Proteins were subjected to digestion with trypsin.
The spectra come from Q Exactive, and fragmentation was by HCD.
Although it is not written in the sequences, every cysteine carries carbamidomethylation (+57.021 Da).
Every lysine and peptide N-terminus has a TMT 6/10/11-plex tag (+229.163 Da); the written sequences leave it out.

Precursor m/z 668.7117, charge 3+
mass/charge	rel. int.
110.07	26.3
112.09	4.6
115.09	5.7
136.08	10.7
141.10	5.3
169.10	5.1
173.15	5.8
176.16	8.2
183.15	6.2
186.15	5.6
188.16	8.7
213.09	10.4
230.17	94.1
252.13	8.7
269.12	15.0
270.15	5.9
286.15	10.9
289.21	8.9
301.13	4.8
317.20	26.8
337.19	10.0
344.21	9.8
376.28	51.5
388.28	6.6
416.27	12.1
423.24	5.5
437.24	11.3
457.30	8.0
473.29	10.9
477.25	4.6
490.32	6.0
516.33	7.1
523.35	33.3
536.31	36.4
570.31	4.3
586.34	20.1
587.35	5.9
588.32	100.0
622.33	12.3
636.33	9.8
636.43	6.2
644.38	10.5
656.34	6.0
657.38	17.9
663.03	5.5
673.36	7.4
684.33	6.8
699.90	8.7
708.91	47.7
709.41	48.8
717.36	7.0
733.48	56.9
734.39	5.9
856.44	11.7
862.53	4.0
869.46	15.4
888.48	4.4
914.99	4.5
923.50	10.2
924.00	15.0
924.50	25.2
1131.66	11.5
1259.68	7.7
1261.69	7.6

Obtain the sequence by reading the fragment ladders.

The precursor appears at m/z 668.7117 with charge 3+; its neutral mass is 2003.113 Da.

y-ion ladder, read starting at the C-terminus, from H2O plus a proton (19.018):
y1 376.28: +357.26 = K(+229.16)
y2 523.35: +147.07 = F
y3 636.43: +113.08 = L/I
y4 733.48: +97.05 = P
y5 862.53: +129.05 = E
y(n) 1131.66: +269.13 = an unresolved gap
Last y -> MH+ (whole peptide): 872.46 = an unresolved gap

The b-ion series, read from the N-terminus, with a start of 1.007 (one proton):
b1 317.20: +316.19 = S with the terminal +229.16
b2 416.27: +99.07 = V
b3 473.29: +57.02 = G
b4 588.32: +115.03 = D
b5 717.36: +129.04 = E

From b 717.36, y 1131.66 and the neutral mass: 156.11 = R

The steps fix SVGDER[269.13 Da]EPLFK, where a mass stands for residues that they leave open. Each L may be isoleucine.

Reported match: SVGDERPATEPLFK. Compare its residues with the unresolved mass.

- PAT: calculated 269.138, observed 269.13
Calculated mass 2003.109 Da; observed 2003.113 Da.

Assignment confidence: 0.99
Assignments:
376.28	y1
523.35	y2
636.43	y3
733.48	y4
862.53	y5
1131.66	y8
644.38	y9++
708.91	y10++
317.20	b1
416.27	b2
473.29	b3
588.32	b4
717.36	b5
437.24	b6++
636.33	b10++
699.90	y10-H2O++
570.31	b4-H2O
856.44	b6-NH3
477.25	b7-NH3++
289.21	a1
388.28	a2
663.03	parent-NH3+++
141.10	int PA-CO
169.10	int PA
252.13	int PAT-H2O
270.15	int PAT
286.15	int ER
112.09	imm R-NH3
230.17	tag ion
709.41	y10++ 13C